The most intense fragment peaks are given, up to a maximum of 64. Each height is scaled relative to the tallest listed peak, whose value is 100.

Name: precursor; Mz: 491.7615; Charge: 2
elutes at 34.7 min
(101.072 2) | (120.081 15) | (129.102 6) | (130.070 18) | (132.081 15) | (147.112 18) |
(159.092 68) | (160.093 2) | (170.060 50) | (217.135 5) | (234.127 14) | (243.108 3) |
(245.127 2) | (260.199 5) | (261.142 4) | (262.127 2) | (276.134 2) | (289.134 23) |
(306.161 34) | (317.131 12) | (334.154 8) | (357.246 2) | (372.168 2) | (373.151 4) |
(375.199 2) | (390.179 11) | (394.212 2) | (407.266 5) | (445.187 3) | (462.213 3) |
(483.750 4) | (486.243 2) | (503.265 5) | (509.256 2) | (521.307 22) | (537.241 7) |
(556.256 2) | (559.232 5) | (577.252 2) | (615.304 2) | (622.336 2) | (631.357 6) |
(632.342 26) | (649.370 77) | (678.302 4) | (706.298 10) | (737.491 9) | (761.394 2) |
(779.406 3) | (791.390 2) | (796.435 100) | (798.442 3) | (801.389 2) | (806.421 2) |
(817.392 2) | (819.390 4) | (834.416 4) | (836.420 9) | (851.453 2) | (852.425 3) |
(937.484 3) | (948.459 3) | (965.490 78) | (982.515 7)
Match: WFQNFLK
ID confidence: 99%
Molecular formula: C50H67N11O10; Share of listed intensity explained: 60%; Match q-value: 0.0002; Precursor neutral mass: 981.508 Da; Order not fixed by the main ion series: none
Identified fragments: immonium Q (101.072); immonium F (120.081); y1-H2O+ (129.102); y1+ (147.112); immonium W (159.092); immonium W isotope (160.093); QN internal (243.108); y2+ (260.199); FQ internal (276.134); a2+ (306.161); b2+ (334.154); FQN internal (390.179); y3+ (407.266); b3-NH3+ (445.187); b3+ (462.213); QNFL internal (503.265); y4+ (521.307); b4-NH3+ (559.232); y5-NH3+ (632.342); y5+ (649.370); b5-NH3+ (706.298); y6-NH3+ (779.406); y6+ (796.435); b6-NH3+ (819.390); b6+ (836.420); precursor+ (982.515)

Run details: organism=Cucumis melo var. momordica. Phloem sap EVs purified, processed by automated SP3 on carboxylate magnetic beads, trypsin digested; nanoLC C18 60 min gradient on TripleTOF 6600plus, data-dependent acquisition. The sample: material: phloem sap extracellular vesicles. Proteolysis: trypsin. Spectrometer: TripleTOF 5600.